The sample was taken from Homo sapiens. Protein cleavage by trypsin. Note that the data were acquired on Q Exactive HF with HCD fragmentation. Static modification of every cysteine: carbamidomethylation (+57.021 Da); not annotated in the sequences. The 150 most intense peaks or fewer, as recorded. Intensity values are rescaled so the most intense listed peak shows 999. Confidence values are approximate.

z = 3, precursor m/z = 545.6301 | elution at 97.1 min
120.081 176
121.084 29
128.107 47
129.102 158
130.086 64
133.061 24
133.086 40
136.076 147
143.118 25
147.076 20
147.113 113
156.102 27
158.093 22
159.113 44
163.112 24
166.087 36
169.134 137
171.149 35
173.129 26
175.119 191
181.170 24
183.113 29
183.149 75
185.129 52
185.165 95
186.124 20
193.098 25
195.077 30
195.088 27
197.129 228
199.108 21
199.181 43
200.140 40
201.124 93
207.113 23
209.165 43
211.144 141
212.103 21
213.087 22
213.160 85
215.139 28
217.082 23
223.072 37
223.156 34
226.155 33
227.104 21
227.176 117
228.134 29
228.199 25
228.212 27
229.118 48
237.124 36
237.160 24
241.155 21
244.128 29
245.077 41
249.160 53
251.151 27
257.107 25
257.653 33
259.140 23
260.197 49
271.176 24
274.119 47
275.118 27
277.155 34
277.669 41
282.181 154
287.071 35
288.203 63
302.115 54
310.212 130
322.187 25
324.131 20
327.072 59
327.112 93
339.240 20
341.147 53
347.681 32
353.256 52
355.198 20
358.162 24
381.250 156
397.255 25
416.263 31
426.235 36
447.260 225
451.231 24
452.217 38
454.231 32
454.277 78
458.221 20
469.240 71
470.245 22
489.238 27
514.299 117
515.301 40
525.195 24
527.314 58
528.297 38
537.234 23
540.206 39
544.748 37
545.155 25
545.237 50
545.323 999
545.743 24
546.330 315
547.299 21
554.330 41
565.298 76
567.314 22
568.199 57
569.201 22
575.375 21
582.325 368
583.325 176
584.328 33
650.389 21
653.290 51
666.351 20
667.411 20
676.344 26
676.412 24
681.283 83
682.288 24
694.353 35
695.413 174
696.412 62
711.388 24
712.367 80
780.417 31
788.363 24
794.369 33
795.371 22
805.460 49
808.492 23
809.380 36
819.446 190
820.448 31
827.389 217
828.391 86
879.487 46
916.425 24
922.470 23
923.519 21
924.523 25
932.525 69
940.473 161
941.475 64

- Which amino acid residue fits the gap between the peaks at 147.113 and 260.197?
  The two peaks differ by 113.084; this matches leucine or isoleucine (L/I), residue mass 113.084.

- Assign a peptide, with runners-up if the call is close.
  1) KPENILLDEEGHIK | 99%

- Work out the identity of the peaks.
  {"129.102": "y1-H2O", "130.086": "y1-NH3", "147.113": "y1", "226.155": "b2", "260.197": "y2", "324.131": "int(EGH)", "341.147": "int(PEN)", "347.681": "y6-H2O++", "355.198": "b3", "358.162": "int(LDE)", "397.255": "y3", "451.231": "b4-H2O", "452.217": "b4-NH3", "454.231": "int(PENI)", "454.277": "y4", "469.240": "b4", "470.245": "b4 13C", "554.330": "a5", "565.298": "b5-NH3", "567.314": "int(PENIL)", "582.325": "b5", "583.325": "b5 13C", "584.328": "b5 13C2", "667.411": "a6", "694.353": "y6-H2O", "695.413": "b6", "696.412": "b6 13C", "712.367": "y6", "808.492": "b7", "809.380": "y7-H2O", "827.389": "y7", "828.391": "y7 13C", "922.470": "y8-H2O", "923.519": "b8", "940.473": "y8", "941.475": "y8 13C"}

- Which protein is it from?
  Ribosomal protein S6 kinase alpha-1 (RPS6KA1, Q15418), residues 189 to 202; it is shared, with other genes numbering 2.

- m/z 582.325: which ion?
  mz=582.325; ion=b5; description=the first 5 residues (KPENI), charge 1+

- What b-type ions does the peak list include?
  b2, b3, b4, b5, b6, b7 and b8.